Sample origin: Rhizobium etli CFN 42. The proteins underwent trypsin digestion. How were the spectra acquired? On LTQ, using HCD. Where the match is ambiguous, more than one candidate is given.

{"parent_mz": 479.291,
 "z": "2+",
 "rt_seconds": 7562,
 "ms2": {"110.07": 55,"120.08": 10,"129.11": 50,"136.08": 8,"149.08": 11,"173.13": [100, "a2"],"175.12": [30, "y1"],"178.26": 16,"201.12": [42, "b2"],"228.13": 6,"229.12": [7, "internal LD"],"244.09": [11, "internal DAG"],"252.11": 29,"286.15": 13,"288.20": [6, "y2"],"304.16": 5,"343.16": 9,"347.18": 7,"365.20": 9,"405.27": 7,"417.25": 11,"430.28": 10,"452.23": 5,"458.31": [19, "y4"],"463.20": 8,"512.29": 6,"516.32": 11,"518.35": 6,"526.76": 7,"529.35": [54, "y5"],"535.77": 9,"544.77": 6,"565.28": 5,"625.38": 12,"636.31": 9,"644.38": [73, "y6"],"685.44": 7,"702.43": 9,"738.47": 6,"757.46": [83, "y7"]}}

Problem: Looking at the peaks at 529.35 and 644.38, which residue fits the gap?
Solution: The match is aspartate (D): gap 115.03, residue mass 115.03.

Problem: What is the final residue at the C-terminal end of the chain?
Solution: Arginine, i.e. R.

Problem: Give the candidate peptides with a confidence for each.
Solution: SLLDAGLIR
Assignment confidence: confident, 99%

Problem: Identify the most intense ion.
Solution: The ion a2 accounts for m/z 173.13: the first 2 residues (SL), charge 1+, minus CO.